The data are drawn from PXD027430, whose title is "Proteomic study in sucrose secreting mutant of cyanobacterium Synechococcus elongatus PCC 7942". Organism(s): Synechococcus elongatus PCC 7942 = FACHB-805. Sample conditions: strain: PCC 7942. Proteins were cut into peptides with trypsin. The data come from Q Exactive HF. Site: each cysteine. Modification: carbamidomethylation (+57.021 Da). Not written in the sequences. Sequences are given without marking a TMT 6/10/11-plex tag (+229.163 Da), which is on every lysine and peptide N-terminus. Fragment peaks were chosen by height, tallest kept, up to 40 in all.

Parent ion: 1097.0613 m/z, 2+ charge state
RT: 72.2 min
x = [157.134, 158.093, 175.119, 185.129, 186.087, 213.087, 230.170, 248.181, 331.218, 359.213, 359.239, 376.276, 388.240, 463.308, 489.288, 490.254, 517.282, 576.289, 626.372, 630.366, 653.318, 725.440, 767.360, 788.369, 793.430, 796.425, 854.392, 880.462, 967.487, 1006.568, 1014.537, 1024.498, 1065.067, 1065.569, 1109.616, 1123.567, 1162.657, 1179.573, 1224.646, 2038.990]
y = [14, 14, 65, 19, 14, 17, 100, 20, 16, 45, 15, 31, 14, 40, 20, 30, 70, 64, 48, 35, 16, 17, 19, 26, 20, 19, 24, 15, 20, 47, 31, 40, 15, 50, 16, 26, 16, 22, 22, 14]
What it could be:
1. EMYNSLGVPLPGM[Oxidation]AEAIR, probability 0.95
Formula: C93[13C]4H158N23[15N]O29S2
Monoisotopic mass: 2192.1173 Da
Precursor mass error: -4.2 ppm
Cleavages seen: 9 of 17
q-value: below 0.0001
Protein's organism: Synechococcus sp.
Stretches of unproven order: L6-G7, P9-E15, A16-I17
Marked peaks: 175.119 [y1], 359.239 [y3], 359.213 [b1], 490.254 [b2], 653.318 [b3], 767.360 [b4], 854.392 [b5], 1024.498 [b7], 1123.567 [b8], 158.093 [y1-NH3], 1006.568 [y10-CH4SO], 1162.657 [y12-CH4SO], 331.218 [a1], 1065.067 [precursor-CH4SO 2+], 230.170 [intact tag]